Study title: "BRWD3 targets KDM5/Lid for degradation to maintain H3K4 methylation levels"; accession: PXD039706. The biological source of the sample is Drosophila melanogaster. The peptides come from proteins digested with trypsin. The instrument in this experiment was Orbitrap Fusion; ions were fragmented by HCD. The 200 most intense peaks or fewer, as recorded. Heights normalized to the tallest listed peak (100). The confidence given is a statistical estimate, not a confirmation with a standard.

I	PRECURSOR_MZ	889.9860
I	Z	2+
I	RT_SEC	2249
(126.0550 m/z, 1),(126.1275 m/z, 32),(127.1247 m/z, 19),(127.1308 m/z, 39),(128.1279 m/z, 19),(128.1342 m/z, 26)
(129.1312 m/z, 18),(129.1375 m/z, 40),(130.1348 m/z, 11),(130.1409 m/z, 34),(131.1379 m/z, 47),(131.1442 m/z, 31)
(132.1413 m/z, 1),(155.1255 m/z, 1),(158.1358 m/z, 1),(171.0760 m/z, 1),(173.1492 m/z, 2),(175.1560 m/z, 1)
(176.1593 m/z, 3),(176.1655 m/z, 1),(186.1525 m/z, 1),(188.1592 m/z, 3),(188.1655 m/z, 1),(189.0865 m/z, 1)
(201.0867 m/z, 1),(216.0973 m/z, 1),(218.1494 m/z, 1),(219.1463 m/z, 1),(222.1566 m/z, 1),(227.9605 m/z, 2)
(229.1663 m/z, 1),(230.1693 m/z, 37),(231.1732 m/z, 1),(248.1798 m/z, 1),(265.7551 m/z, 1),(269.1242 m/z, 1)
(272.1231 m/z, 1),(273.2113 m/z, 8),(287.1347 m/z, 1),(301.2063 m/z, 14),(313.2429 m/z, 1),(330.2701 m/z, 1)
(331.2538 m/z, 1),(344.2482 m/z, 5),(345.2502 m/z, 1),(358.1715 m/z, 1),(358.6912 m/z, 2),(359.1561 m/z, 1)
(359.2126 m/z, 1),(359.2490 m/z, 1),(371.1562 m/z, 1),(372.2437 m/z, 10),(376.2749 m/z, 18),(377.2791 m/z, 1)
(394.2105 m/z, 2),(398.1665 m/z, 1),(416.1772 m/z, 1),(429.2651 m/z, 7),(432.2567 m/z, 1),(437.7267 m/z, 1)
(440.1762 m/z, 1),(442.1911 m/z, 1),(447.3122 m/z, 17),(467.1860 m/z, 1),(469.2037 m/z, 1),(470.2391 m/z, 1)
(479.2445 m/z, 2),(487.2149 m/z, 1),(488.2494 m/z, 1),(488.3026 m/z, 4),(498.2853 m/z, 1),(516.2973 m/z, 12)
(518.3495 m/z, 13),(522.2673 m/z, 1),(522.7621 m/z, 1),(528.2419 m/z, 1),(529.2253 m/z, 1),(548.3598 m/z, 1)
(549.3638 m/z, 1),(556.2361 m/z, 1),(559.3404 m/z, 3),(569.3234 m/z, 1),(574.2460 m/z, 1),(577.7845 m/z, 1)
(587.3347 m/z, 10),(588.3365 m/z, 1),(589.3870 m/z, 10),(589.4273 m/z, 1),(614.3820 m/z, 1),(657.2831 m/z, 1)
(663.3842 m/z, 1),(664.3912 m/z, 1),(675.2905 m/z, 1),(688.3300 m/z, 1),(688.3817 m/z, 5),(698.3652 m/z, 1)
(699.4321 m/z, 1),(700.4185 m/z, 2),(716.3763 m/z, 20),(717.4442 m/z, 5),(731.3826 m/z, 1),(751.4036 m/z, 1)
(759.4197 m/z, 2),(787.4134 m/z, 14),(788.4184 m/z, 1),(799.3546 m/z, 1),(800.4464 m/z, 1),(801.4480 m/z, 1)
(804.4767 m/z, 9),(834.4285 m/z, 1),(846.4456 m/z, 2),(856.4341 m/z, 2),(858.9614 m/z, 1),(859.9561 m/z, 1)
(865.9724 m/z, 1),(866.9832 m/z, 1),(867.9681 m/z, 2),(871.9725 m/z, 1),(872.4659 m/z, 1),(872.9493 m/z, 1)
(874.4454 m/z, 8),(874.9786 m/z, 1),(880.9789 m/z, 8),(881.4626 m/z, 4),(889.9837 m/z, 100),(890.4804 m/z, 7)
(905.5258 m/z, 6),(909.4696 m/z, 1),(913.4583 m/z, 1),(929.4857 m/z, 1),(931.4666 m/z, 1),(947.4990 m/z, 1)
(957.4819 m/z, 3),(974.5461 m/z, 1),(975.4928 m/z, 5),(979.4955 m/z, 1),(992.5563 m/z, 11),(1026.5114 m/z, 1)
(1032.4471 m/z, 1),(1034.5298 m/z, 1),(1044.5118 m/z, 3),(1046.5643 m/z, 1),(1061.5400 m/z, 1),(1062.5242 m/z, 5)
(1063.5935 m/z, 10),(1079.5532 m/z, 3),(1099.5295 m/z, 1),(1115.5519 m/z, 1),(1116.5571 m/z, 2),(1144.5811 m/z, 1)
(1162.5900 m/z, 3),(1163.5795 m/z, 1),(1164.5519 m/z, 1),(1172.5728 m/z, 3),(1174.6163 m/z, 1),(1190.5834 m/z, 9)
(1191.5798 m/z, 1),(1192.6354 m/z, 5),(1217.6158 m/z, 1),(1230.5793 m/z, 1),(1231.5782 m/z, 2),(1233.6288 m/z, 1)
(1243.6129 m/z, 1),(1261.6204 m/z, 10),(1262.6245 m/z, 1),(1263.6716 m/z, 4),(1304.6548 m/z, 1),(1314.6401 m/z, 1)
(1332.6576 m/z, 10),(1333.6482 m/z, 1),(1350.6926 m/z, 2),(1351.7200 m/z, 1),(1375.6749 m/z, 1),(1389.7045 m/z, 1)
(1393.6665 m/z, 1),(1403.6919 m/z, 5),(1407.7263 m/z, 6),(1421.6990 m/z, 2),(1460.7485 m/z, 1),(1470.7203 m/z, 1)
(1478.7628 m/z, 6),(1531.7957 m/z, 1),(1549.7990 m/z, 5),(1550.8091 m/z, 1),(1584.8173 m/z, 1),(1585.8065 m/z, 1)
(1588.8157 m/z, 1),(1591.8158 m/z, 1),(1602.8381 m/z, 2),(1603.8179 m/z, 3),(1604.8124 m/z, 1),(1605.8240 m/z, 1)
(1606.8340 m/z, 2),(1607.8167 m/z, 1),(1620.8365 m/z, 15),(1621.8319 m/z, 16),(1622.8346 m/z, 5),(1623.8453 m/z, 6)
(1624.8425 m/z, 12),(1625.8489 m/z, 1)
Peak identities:
126.1275  reporter
127.1247  reporter
127.1308  reporter
128.1279  reporter
128.1342  reporter
129.1312  reporter
129.1375  reporter
130.1348  reporter
130.1409  reporter
131.1379  reporter
131.1442  reporter
132.1413  reporter isotope
171.0760  ST-H2O internal
189.0865  ST internal
201.0867  AE internal
216.0973  SQ internal
230.1693  cleaved tag
231.1732  cleaved tag isotope
269.1242  SQA-H2O internal
272.1231  AEA internal
273.2113  a1
287.1347  SQA internal
301.2063  b1
344.2482  a2
345.2502  a2 isotope
358.1715  SQAA internal
359.1561  SAEA internal
359.2490  y1-NH3
372.2437  b2
376.2749  y1
377.2791  y1 isotope
429.2651  b3
447.3122  y2
488.3026  a4
498.2853  b4-H2O
516.2973  b4
518.3495  y3
559.3404  a5
569.3234  b5-H2O
587.3347  b5
588.3365  b5 isotope
589.3870  y4
688.3817  a6
698.3652  b6-H2O
700.4185  y5-NH3
716.3763  b6
717.4442  y5
759.4197  a7
787.4134  b7
788.4184  b7 isotope
804.4767  y6
846.4456  a8
856.4341  b8-H2O
874.4454  b8
880.9789  p-H2O++
889.9837  p++
890.4804  p++ isotope
905.5258  y7
947.4990  a9
957.4819  b9-H2O
974.5461  y8-H2O
975.4928  b9
992.5563  y8
1034.5298  a10
1044.5118  b10-H2O
1046.5643  y9-NH3
1062.5242  b10
1063.5935  y9
1162.5900  a11
1172.5728  b11-H2O
1174.6163  y10-H2O
1190.5834  b11
1191.5798  b11 isotope
1192.6354  y10
1233.6288  a12
1243.6129  b12-H2O
1261.6204  b12
1262.6245  b12 isotope
1263.6716  y11
1304.6548  a13
1314.6401  b13-H2O
1332.6576  b13
1350.6926  y12
1389.7045  y13-H2O
1403.6919  b14
1407.7263  y13
1460.7485  y14-H2O
1478.7628  y14
Peptide call: [TMT6plex]-AAGSAEASTSQAAAK[TMT6plex]
Chance of being right: 99%
Competing matches: none
Theoretical neutral mass: 1777.9576 Da | Share of listed intensity explained: 84% | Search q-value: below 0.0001 | Residues whose order the peaks leave open: none